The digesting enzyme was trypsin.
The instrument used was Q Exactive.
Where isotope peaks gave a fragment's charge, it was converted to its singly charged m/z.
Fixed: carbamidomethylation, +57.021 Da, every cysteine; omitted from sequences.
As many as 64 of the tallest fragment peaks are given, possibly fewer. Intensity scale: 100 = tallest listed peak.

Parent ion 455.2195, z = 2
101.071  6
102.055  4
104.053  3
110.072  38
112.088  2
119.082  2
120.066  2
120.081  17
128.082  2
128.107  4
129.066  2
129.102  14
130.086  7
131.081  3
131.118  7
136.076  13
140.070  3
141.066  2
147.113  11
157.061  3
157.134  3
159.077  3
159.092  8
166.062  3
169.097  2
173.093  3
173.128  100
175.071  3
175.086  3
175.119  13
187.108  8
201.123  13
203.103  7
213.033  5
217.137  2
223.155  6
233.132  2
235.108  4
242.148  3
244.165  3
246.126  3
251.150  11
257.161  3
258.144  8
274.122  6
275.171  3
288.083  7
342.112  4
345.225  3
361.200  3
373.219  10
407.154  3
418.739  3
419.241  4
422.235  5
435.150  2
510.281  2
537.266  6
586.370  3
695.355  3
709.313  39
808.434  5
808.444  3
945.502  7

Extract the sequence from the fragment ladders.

The precursor has m/z 455.2195 and charge 2+, which gives a neutral mass of 908.424 Da.

The y series goes from the C-terminus, and its starting value is water plus a proton (19.018):
y1 147.113: +128.095 = K
y2 275.171: +128.058 = Q
y3 422.235: +147.064 = F
y4 537.266: +115.031 = D
y6 709.313: +172.047 = tentatively D + G, order unknown
Final y -> MH+: 200.12 = tentatively L/I + S, or T + V, order unknown

b ions: N-terminus first, starting mass one proton (1.007):
b2 201.123: +200.116 = tentatively L/I + S, or T + V, order unknown
b3 258.144: +57.021 = G

b 258.144 plus y 537.266 differs from the neutral mass plus two protons by 115.03 = D

The steps fix {200.116}GDDFQK, where a mass stands for residues that they leave open.

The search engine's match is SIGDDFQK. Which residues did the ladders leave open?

SI weighs 200.116, for the gap of 200.116.
Peptide mass: 908.424 Da (calculated).

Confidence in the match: secure, 99%
Fragment annotation: 147.113 y1 | 275.171 y2 | 422.235 y3 | 537.266 y4 | 709.313 y6 | 201.123 b2 | 258.144 b3 | 129.102 y1-H2O | 130.086 y1-NH3 | 257.161 y2-H2O | 173.128 a2 | 288.083 int. GDD | 435.150 int. GDDF | 101.071 imm. Q | 120.081 imm. F